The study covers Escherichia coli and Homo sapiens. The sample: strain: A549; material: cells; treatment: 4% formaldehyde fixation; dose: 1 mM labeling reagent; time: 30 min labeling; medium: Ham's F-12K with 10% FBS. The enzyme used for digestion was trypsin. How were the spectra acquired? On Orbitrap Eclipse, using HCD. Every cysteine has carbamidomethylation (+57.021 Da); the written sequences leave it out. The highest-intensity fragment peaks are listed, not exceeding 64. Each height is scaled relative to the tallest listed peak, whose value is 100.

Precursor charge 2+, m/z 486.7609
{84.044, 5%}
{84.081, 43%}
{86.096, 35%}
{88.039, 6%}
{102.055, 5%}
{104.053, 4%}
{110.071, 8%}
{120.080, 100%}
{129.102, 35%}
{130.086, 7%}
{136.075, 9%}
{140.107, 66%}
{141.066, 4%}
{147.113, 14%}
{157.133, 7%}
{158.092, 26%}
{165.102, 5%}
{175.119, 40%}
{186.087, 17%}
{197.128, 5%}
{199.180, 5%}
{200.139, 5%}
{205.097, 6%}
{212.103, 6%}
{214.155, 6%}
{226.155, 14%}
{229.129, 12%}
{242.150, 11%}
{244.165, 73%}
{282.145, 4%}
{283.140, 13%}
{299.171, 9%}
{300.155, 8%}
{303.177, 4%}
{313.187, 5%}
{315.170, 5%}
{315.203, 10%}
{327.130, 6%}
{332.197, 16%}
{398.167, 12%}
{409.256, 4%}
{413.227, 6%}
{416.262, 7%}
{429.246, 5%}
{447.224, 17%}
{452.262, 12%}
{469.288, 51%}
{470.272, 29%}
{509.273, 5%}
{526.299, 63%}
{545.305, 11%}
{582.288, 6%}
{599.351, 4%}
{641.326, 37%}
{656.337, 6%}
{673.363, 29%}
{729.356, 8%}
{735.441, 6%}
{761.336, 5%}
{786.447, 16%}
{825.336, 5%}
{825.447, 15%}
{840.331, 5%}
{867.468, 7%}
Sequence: FK(+56.03)DPNAPK (very likely, 90%)
Molecular formula: C45H69N11O13
Calculated monoisotopic mass: 971.5076 Da
Explained intensity: 50%
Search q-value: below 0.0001
Measured neutral mass: 971.507 Da
Residues whose order the peaks leave open: none
Assigned peaks: 84.08 imm K-NH3; 88.04 imm D; 120.08 imm F; 129.10 y1-H2O; 130.09 y1-NH3; 147.11 y1; 226.16 y2-H2O; 244.17 y2; 283.14 internal-PNA; 315.17 b2-NH3; 315.20 y3; 327.13 internal-DPN; 332.20 b2; 398.17 internal-DPNA; 413.23 y7(2+); 429.25 y4; 447.22 b3; 509.27 y5-NH3; 526.30 y5; 641.33 y6; 729.36 b6; 825.45 y7